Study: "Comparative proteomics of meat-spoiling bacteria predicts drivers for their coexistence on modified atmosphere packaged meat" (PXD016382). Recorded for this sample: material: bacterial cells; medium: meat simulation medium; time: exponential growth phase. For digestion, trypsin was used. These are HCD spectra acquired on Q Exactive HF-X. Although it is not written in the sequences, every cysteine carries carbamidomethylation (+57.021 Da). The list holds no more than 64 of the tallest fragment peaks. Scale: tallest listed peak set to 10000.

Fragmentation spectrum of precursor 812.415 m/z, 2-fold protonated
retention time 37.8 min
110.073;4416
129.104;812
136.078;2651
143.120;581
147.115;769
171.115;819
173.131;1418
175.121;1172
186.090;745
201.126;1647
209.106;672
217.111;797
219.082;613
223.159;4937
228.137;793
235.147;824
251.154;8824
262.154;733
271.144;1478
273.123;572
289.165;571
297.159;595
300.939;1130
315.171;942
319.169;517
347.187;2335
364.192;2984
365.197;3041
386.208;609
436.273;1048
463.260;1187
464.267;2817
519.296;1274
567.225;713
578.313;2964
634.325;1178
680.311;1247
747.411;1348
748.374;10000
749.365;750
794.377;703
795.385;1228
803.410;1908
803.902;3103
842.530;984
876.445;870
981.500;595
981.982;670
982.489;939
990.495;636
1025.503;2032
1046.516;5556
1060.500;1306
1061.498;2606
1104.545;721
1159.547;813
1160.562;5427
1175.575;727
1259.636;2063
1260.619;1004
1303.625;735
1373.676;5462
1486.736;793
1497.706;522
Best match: HLNVNPSNSSWVNR (99%)
Molecular formula: C69H106N24O22; Calculated monoisotopic mass: 1622.7914 Da; Explained intensity: 59%; Bond coverage: 7 of 13; Protein: Transketolase (tkt, A0AAW8R8E8); Residues: 46-59; Taxon: Carnobacterium divergens; Order not fixed by the main ion series: H1-L2, P6-N8, S9-V12
Ions assigned: 175.121 -> y1 +R, 289.165 -> y2 +N, 748.374 -> y6, 1046.516 -> y9 +PSN, 1160.562 -> y10 +N, 1259.636 -> y11 +V, 1373.676 -> y12 +N, 251.154 -> b2 +HL, 365.197 -> b3 +N, 464.267 -> b4 +V, 578.313 -> b5 +N, 876.445 -> b8 +PSN, 347.187 -> b3-H2O, 223.159 -> a2, 436.273 -> a4, 803.410 -> prec-H2O 2+, 803.902 -> prec-NH3 2+, 228.137 -> internal LN, 110.073 -> immonium H